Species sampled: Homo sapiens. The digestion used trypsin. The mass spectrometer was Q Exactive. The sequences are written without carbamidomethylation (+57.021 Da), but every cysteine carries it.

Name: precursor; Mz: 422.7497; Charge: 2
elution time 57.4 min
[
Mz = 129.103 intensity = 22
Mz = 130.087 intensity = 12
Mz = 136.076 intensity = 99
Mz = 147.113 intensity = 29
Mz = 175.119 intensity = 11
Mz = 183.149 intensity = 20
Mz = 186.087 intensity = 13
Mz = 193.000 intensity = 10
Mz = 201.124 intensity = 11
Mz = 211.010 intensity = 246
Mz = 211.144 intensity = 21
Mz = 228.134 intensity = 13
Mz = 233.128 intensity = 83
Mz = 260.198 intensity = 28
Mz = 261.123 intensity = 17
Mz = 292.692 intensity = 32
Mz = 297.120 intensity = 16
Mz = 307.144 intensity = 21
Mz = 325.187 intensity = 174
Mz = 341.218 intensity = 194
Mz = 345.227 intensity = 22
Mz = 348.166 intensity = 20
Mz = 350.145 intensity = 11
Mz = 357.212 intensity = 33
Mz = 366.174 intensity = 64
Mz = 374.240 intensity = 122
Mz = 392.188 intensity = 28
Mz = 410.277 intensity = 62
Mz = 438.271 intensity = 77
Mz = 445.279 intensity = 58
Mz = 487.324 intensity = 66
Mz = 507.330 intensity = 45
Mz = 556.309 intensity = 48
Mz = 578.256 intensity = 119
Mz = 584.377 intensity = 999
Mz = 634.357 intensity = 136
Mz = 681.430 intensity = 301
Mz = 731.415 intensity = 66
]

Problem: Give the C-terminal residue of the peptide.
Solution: Lysine, K.

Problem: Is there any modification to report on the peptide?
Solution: No, nothing to report.

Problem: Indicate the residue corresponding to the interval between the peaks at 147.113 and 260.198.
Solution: The step is 113.085; leucine or isoleucine (L/I) has residue mass 113.084 and matches it.

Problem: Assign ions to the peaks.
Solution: y1 +K 147.113 | y2 +L 260.198 | y3 +N 374.240 | y4 +I 487.324 | y5 +P 584.377 | y5 2+ 292.692 | y6 +P 681.430 | y6 2+ 341.218 | b2 +YP 261.123 | y1-H2O 129.103 | y1-NH3 130.087 | y3-NH3 357.212 | a2 233.128 | internal PI-CO 183.149 | internal PI 211.144 | internal IN 228.134 | internal PIN 325.187 | internal PINL 438.271 | imm(Y) 136.076

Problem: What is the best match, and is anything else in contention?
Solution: YPPINLK, probability 99%

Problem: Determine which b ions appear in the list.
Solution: b2.

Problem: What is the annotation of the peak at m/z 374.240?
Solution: m/z: 374.240 | Ion: y3 | Description: the last 3 residues (NLK), charge 1+